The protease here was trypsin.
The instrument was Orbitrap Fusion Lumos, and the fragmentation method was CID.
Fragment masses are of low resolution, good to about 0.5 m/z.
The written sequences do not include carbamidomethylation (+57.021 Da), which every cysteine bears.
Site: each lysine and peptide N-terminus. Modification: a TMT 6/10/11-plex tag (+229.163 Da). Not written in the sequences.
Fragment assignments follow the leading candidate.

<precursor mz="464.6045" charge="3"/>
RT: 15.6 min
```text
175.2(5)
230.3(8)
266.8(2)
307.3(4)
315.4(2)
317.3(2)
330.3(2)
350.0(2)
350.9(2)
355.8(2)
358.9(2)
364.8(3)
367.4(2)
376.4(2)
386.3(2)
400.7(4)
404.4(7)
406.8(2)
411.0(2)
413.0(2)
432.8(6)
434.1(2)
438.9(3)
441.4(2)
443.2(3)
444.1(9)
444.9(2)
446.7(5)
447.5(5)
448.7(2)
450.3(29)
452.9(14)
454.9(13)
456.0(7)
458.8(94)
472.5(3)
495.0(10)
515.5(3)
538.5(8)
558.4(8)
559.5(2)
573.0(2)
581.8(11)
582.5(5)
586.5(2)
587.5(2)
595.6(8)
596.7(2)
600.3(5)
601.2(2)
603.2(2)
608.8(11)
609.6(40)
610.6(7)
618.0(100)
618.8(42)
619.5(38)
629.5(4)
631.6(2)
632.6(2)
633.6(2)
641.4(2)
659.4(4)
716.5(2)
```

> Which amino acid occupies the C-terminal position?
R, that is, arginine.

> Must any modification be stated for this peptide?
None.

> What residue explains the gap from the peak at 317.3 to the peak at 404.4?
The distance between the peaks is 87.1, which fits the residue mass of serine (S), 87.0.

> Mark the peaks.
m/z 175.2: y1
m/z 367.4: y4++
m/z 495.0: y7++
m/z 538.5: y8++
m/z 317.3: b1
m/z 404.4: b2
m/z 558.4: b4
m/z 659.4: b5
m/z 609.6: b8++
m/z 386.3: b2-H2O
m/z 458.8: p-H2O+++
m/z 559.5: b4 M+1

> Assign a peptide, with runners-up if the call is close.
SSPGTSNKR 99%

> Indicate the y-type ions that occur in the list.
y1, y4, y7 and y8.

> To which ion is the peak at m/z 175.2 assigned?
Peak at m/z 175.2, assigned y1: the last residue (R), charge 1+.